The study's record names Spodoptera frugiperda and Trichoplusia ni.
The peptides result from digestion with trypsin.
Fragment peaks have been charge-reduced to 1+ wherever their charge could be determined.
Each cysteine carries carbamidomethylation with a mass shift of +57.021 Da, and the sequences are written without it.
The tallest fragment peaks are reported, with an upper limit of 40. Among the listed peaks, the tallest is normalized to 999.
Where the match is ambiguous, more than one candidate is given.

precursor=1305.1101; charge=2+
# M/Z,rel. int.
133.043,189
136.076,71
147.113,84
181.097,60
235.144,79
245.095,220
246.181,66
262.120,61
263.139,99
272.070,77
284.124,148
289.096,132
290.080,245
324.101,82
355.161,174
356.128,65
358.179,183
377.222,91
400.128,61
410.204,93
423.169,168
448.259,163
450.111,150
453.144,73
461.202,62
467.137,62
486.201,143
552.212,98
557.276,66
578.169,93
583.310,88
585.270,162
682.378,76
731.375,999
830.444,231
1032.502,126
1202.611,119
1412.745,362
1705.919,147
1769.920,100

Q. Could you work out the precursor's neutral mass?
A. First m/z − 1.00728, then × 2: 2608.206 Da.

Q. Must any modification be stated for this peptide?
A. Yes. Modification list: oxidation on M8.

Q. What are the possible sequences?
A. VYCECQPM[+15.9949]LPLGLSDVPGEAMVK (prob. 99%)

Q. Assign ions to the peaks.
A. 731.375 -> y7, 1412.745 -> y14, 290.080 -> int. CE, 830.444 -> y8, 245.095 -> int. PM[+15.9949], 133.043 -> Imm-C(cam), 358.179 -> int. PM[+15.9949]L, 355.161 -> int. PGEA, 423.169 -> b3, 448.259 -> y4, 585.270 -> int. PGEAMV, 450.111 -> int. CEC, 284.124 -> int. PGE, 1705.919 -> y17-CH4SO, 486.201 -> int. PGEAM, 289.096 -> int. CQ, 1032.502 -> y10, 1202.611 -> y12, 1769.920 -> y17, 263.139 -> b2, 552.212 -> b4, 578.169 -> int. CECQ, 377.222 -> y3, 583.310 -> int. PLGLSD, 147.113 -> y1, 324.101 -> int. YC, 235.144 -> a2, 272.070 -> int. CE-H2O, 453.144 -> int. YCE, 136.076 -> Imm-Y, 246.181 -> y2